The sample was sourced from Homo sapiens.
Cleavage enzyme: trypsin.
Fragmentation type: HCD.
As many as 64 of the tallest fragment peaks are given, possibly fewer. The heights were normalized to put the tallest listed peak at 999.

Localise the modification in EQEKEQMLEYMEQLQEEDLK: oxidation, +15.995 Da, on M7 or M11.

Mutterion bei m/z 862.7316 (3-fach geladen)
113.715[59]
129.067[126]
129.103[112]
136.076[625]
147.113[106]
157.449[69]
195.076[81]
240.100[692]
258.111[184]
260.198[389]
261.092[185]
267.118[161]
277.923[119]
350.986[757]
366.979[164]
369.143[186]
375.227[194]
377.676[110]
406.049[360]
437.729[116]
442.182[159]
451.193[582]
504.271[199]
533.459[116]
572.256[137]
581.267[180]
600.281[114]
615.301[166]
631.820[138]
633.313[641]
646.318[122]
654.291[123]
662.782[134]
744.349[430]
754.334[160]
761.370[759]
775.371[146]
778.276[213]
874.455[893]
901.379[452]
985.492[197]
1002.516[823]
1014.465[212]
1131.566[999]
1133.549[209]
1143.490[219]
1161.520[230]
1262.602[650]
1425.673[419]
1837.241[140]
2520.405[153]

site: M7 | peptide: EQEKEQM(+15.99)LEYMEQLQEEDLK. Ion(s) b9 at 1161.520, y10 at 1262.602 and y11 at 1425.673: match for M7, no match for M11.

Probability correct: 99%
Fragment assignments: 129.103 (y1-18); 136.076 (Y immonium); 147.113 (y1); 240.100 (b2-18); 258.111 (b2); 260.198 (y2); 261.092 (int. ME); 369.143 (b3-18); 375.227 (y3); 377.676 (b6-18(2+)); 437.729 (y7(2+)); 451.193 (b7-18(2+)); 504.271 (y4); 572.256 (b9-18(2+)); 581.267 (b9(2+)); 615.301 (y5-18); 633.313 (y5); 654.291 (b10-17(2+)); 662.782 (b10(2+)); 744.349 (y6-17); 754.334 (b6-18); 761.370 (y6); 874.455 (y7); 901.379 (b7-18); 985.492 (y8-17); 1002.516 (y8); 1014.465 (b8-18); 1131.566 (y9); 1143.490 (b9-18); 1161.520 (b9); 1262.602 (y10); 1425.673 (y11)